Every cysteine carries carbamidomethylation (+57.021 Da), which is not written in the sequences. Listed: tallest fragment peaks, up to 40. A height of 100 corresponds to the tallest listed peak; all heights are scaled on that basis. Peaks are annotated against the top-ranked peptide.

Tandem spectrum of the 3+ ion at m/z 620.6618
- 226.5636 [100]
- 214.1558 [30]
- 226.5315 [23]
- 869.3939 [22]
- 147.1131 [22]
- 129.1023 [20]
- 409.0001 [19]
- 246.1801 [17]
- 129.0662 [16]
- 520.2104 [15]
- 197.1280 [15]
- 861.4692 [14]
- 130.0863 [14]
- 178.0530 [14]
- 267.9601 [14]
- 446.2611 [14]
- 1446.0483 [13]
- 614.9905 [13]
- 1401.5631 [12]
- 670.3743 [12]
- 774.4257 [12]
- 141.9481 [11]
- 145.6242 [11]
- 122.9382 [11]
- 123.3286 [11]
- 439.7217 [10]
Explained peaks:
- a2, 214.1558
- b8-NH3, 869.3939
- y1, 147.1131
- y1-H2O, 129.1023
- y2, 246.1801
- y8, 861.4692
- y1-NH3, 130.0863
- y4, 446.2611
- precursor-NH3 3+, 614.9905
- y6-NH3, 670.3743
Interpretation: QIADTNKDLSSQIAEVK
ID confidence: 90%
Next best: none
PTMs: none
Elemental formula: C78H134N22O30
Calculated monoisotopic mass: 1858.9636 Da
Bonds covered: 4 of 16
Protein match: SLH domain-containing protein (CBS1_07150, A0AAE5XC89)
Position in protein: 190-206
Protein's organism: Fervidobacterium changbaicum
Residues whose order the peaks leave open: Q1-L9, S10-I13, A14-E15

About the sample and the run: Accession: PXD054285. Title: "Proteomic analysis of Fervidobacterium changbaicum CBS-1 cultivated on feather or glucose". This sample is of Fervidobacterium changbaicum origin. Sample details: strain: CBS-1; genome: CP026721. enzyme=trypsin. Spectrometer: Orbitrap Exploris 480.